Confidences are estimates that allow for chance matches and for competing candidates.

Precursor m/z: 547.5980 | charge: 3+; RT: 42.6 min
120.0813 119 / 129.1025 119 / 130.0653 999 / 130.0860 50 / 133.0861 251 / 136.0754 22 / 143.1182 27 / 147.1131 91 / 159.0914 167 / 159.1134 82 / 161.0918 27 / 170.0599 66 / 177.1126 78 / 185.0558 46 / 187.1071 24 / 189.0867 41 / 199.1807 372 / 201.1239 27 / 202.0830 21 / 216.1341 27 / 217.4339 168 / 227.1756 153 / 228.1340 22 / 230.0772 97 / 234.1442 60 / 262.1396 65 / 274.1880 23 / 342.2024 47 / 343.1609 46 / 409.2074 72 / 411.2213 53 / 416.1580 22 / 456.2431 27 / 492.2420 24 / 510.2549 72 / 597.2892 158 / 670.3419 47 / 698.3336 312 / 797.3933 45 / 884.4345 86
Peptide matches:
* LLDNWDSVTSTFS[+27.9949]K	likely, 65%
* LLDNWDSVTST[+27.9949]FSK	long shot, 15%
Fragment ions for the leading candidate:
120.0813,F immonium
129.1025,y1-H2O
130.0860,y1-NH3
147.1131,y1
159.0914,W immonium
159.1134,internal SV-CO
161.0918,internal TS-CO
187.1071,internal SV
189.0867,internal TS
199.1807,a2
201.1239,internal VT
202.0830,internal DN-CO
227.1756,b2
230.0772,internal DN
262.1396,y2
342.2024,b3
343.1609,internal LDN
409.2074,y3
416.1580,internal DNW
456.2431,b4
492.2420,y4-H2O
510.2549,y4
597.2892,y5
698.3336,y6
797.3933,y7
884.4345,y8

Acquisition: The analysed material came from Homo sapiens. The study characterises the protein composition of HDL particles isolated from plasma of non-diabetic hemodialysis patients and compares it with HDL from healthy potential kidney donors. Label-free quantification identifies HDL proteins that are more or less abundant in hemodialysis patients. Conditions of this sample: material: HDL from plasma; clinical group: hemodialysis, non-diabetic. For digestion, trypsin was used. Which instrument? Q Exactive.